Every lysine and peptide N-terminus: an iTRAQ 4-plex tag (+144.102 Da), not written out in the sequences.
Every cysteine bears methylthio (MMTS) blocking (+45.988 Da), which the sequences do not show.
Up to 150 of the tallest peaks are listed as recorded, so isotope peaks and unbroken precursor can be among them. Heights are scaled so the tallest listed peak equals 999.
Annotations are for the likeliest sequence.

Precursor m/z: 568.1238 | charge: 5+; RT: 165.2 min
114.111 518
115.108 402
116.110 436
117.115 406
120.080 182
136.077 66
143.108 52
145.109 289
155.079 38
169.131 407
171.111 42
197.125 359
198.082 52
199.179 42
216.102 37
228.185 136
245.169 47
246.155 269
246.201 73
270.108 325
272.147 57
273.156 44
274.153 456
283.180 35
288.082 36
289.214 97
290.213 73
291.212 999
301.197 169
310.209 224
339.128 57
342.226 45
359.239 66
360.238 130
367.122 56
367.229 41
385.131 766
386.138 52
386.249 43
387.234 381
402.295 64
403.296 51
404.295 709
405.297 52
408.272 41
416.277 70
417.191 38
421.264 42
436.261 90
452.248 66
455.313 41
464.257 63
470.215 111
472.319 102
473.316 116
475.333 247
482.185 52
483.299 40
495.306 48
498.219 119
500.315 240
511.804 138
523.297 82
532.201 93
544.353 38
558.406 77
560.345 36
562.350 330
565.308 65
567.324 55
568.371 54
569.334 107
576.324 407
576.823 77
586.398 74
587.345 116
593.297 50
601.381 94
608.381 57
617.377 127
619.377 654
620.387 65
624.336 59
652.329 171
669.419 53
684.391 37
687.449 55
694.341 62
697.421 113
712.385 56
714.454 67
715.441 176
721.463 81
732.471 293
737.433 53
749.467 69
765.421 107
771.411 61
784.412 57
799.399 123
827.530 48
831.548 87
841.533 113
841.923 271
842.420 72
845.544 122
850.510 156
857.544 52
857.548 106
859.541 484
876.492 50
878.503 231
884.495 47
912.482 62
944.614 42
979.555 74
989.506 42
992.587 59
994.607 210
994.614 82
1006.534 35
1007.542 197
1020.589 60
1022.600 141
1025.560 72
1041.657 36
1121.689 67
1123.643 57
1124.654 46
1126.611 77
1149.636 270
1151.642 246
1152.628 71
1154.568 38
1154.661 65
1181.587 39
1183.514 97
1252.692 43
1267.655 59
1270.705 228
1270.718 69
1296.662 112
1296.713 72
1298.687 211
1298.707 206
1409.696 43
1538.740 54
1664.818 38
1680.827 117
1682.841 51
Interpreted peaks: 291.21 (y1 +K), 404.30 (y2 +L), 475.33 (y3 +A), 619.38 (y5 +GS), 732.47 (y6 +I), 845.54 (y7 +I), 944.61 (y8 +V), 1041.66 (y9 +P), 274.15 (b1 +E), 387.23 (b2 +L), 500.32 (b3 +L), 587.35 (b4 +S), 859.54 (b5 +K), 1022.60 (b6 +Y), 511.80 (b6^2), 1151.64 (b7 +E), 576.32 (b7^2), 1298.71 (b8 +F), 784.41 (b11^2 +PGD), 1682.84 (b12 +D), 841.92 (b12^2), 544.35 (y4-18), 601.38 (y5-18), 714.45 (y6-18), 715.44 (y6-17), 827.53 (y7-18), 684.39 (y12-17^2), 841.53 (b5-18), 421.26 (b5-18^2), 1664.82 (b12-18), 246.16 (a1), 359.24 (a2), 472.32 (a3), 831.55 (a5), 994.61 (a6), 1123.64 (a7), 1270.72 (a8), 155.08 (int PG), 169.13 (int PV-28), 171.11 (int IG), 197.13 (int PV), 270.11 (int PGD), 288.08 (int GDD), 310.21 (int IPV), 385.13 (int PGDD), 436.26 (int KY), 473.32 (int LSK), 523.30 (int SKY), 565.31 (int KYE), 586.40 (int LLSK), 120.08 (F immonium), 136.08 (Y immonium), 145.11 (cleaved tag), 114.11 (reporter), 115.11 (reporter), 116.11 (reporter), 117.12 (reporter), 386.14 (int PGDD iso1), 405.30 (y2 iso1), 576.82 (b7^2 iso1), 842.42 (b12^2 iso1), 1124.65 (a7 iso1)
First choice: ELLSKYEFPGDDIPVIIGSALK [confident]
Modifications: only the fixed ones | Molecular formula: C124[13C]9H214N27[15N]3O37 | Calculated mass: 2835.5999 Da | Backbone bonds with an ion: 18 of 21 | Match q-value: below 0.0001 | Organism: Acidithiobacillus ferrooxidans | Observed mass: 2835.583 Da | Order not shown by the fragments: P9-D11, G18-S19

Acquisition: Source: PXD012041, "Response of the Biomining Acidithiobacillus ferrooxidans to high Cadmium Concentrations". The analysed material came from Acidithiobacillus ferrooxidans ATCC 53993. Sample details: strain: ATCC 53993; material: cells; itraq mix: control (114), adapted to 100 mM CdSO4 (115), 60 min shock in 75 mM CdSO4 (116). Digestion enzyme: trypsin. The spectra were recorded on TripleTOF 5600.